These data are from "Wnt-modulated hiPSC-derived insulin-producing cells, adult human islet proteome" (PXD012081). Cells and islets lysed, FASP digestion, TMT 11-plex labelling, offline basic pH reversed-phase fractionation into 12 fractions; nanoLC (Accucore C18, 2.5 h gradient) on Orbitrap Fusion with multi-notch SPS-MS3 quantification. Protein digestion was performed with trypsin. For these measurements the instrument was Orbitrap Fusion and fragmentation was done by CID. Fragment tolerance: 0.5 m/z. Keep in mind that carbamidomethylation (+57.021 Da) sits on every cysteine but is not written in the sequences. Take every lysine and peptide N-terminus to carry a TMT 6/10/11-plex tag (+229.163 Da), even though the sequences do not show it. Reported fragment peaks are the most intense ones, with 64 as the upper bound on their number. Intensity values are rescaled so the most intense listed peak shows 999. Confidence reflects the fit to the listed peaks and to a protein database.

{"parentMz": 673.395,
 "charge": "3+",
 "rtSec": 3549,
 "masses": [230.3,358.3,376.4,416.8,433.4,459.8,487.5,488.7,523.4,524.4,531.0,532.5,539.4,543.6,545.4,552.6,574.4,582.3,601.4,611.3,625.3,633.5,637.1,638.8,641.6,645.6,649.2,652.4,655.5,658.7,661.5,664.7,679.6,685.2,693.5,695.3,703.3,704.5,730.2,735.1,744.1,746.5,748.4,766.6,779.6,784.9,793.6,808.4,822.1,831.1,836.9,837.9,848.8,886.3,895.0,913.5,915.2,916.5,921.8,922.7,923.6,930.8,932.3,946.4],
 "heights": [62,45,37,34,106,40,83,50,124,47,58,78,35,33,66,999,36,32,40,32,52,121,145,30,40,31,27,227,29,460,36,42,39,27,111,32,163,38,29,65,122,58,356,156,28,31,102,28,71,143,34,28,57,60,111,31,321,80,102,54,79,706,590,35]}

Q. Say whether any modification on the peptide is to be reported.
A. No, nothing to report.

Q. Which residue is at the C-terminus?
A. Lysine (K).

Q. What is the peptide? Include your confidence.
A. QESEPDKLTVGK
Assignment confidence: 0.99

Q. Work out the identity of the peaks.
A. y6++ (552.6), y8++ (658.7), b4 (703.3), y10++ (766.6), b7++ (637.1), y11++ (831.1), b9++ (744.1), y4 (633.5), b8++ (693.5), y2 (433.4), b10++ (793.6), b2 (487.5), y3 (532.5), y5 (746.5), y1 (376.4), b3 (574.4)

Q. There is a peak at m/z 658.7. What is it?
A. The signal at m/z 658.7 corresponds to y8++, namely the last 8 residues (PDKLTVGK), charge 2+.

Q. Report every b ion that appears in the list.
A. b2, b3, b4, b7, b8, b9 and b10.